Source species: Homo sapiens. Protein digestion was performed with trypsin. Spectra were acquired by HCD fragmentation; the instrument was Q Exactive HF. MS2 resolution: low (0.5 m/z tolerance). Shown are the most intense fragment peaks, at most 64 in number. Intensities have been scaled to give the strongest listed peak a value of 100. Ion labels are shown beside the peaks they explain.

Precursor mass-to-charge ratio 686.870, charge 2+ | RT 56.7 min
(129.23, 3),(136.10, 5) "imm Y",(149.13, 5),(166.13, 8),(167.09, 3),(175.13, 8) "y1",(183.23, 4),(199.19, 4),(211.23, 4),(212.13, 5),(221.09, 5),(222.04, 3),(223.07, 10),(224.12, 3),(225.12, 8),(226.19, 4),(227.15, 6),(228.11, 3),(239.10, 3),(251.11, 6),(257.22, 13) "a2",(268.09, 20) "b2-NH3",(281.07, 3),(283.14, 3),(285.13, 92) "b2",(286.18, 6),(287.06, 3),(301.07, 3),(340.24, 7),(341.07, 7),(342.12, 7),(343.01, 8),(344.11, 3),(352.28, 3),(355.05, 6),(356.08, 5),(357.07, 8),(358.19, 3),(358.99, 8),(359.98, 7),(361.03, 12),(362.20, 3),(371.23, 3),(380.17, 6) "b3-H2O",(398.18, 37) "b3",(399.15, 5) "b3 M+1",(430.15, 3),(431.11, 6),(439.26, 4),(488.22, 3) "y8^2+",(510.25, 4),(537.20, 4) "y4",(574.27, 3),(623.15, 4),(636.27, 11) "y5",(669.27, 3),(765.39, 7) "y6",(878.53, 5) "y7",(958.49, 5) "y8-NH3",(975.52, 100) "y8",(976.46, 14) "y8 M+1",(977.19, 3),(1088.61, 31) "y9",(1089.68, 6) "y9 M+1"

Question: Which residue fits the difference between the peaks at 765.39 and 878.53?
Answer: The separation is 113.14, consistent with leucine or isoleucine (L/I) at residue mass 113.08.

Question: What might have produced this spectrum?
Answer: FHLPLEVAYQR [near certain, 99%]

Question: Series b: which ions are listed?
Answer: b2 and b3.

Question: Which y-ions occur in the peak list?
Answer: y1, y4, y5, y6, y7, y8 and y9.